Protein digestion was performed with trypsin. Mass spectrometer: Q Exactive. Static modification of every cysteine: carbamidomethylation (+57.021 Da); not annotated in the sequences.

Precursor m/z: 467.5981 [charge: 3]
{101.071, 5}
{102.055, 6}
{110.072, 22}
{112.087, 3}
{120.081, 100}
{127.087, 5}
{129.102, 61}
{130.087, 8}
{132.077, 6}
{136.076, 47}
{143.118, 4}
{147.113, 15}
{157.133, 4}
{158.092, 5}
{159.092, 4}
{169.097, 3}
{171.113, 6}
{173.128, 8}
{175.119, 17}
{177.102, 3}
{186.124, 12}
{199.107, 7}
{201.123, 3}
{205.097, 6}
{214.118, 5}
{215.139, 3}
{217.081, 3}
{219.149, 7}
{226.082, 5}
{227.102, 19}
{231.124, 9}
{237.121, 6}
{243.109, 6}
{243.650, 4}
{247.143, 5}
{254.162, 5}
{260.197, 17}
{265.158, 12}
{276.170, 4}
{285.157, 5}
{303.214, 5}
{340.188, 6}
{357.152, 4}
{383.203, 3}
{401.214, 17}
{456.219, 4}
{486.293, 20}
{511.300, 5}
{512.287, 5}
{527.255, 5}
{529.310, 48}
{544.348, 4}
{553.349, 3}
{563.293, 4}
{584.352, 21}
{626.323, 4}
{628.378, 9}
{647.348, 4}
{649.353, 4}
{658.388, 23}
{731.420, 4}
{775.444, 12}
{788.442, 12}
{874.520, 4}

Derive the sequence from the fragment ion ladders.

The neutral mass of the precursor (m/z 467.5981, 3+) is 1399.772 Da.

y ions read from the C-terminal end; the starting point is water plus a proton (19.018):
y1 147.113: +128.095 = K
y2 303.214: +156.101 = R
y4 529.310: +226.096 = a gap that may be E + P (this step gives no order)
y5 628.378: +99.068 = V
y6 775.444: +147.066 = F
y7 874.520: +99.076 = V
Final y -> MH+: 526.26 = an unassigned stretch

Reading from the N-terminal end, the b series starts at a proton (1.007):
b2 243.109: +242.102 = a gap that may be N + Q (this step gives no order)
b3 357.152: +114.043 = N
b4 456.219: +99.067 = V
b5 527.255: +71.036 = A
b6 626.323: +99.068 = V

What the steps support is (242.102 Da)NVAVFV(226.096 Da)RK; they leave the rest open.

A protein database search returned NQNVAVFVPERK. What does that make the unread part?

242.102 Da is NQ, whose residues add up to 242.102.
226.096 Da is PE, whose residues add up to 226.095.
The peptide's calculated mass is 1399.757 Da.

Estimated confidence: strong, 90%
Assignments: [(101.071, "immonium Q"), (102.055, "immonium E"), (112.087, "immonium R-NH3"), (120.081, "immonium F"), (129.102, "y1-H2O"), (130.087, "y1-NH3"), (147.113, "y1"), (226.082, "b2-NH3"), (243.109, "b2"), (265.158, "y4(2+)"), (285.157, "internal-NVA"), (303.214, "y2"), (357.152, "b3"), (383.203, "internal-PER"), (456.219, "b4"), (511.300, "y4-H2O"), (512.287, "y4-NH3"), (527.255, "b5"), (529.310, "y4"), (626.323, "b6"), (628.378, "y5"), (775.444, "y6"), (874.520, "y7")]